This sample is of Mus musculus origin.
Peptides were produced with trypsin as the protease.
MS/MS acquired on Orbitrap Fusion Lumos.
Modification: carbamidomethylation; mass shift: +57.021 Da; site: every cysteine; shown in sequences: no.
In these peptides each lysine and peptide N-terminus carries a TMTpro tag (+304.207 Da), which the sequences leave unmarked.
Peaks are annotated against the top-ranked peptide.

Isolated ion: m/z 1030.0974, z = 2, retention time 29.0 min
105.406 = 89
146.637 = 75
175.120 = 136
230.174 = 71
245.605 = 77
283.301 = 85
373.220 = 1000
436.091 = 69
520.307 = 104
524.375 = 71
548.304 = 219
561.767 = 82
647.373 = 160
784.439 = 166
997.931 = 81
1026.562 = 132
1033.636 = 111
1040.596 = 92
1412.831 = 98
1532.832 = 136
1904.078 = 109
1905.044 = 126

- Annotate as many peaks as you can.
  y1 = 175.120; y3 = 373.220; a2 = 520.307; b2 = 548.304; b3 = 647.373; b4 = 784.439; b6 = 1026.562; y6 = 1033.636; y9 = 1412.831

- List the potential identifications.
  NEVHLEIKDPTR (confidence 99%)

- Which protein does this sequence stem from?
  Neuronal cell adhesion molecule (Nrcam, Q810U4), residues 530 to 541.

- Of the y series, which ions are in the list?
  y1, y3, y6 and y9.

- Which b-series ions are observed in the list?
  b2, b3, b4 and b6.

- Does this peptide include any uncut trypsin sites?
  1 altogether: after K8.